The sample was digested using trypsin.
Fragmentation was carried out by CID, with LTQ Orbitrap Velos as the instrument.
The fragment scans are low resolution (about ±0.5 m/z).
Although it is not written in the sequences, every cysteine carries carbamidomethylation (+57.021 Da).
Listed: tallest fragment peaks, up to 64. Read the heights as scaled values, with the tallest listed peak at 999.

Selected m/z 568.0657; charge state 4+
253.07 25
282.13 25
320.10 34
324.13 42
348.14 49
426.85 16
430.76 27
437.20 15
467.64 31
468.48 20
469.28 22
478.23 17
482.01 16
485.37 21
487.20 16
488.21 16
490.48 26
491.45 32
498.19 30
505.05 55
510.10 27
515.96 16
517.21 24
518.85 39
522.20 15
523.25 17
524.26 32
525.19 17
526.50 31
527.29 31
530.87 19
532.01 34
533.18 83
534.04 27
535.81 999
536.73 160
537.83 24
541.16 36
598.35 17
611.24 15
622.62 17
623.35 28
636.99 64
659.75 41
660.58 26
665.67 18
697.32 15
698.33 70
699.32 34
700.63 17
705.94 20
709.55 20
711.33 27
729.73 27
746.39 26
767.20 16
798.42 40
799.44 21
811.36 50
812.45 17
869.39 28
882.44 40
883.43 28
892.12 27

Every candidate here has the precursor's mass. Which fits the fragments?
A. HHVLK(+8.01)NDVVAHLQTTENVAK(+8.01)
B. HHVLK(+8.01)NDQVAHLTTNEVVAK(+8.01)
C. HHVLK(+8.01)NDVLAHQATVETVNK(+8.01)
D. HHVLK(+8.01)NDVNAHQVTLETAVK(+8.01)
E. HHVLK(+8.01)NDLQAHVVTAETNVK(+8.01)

Best fit: C
Per candidate, the matched b and y ions number 12 for A, 15 for B, 21 for C, 13 for D and 15 for E.

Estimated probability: 0.99
Fragment ions: 533.18 b9 2+, 623.35 b5, 636.99 b11 2+, 798.42 y7, 799.44 y7 M+1, 869.39 y8